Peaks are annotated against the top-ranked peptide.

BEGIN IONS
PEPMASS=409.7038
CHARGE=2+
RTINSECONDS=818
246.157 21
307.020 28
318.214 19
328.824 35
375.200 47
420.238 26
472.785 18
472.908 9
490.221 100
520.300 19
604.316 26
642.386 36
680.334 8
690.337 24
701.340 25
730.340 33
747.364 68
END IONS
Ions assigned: {"y2 +AR": 246.157, "y3 +E": 375.200, "y4 +D": 490.221, "y6 +SL": 690.337, "y7 +G": 747.364, "y7-NH3": 730.340}
ID: AGSLDEAR
ID confidence: 95%
Modifications: none | Theoretical neutral mass: 817.3930 Da | Mass error: +0.1 ppm | Backbone bonds with an ion: 5 of 7 | Taxon: Caulobacter vibrioides | Measured neutral mass: 817.393 Da

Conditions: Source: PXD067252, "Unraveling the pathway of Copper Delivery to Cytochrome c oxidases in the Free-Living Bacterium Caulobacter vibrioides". Taxon: Caulobacter vibrioides NA1000. The sample: strain: NA1000; material: whole cells. Protein digestion was performed with trypsin. Acquisition instrument: timsTOF Pro.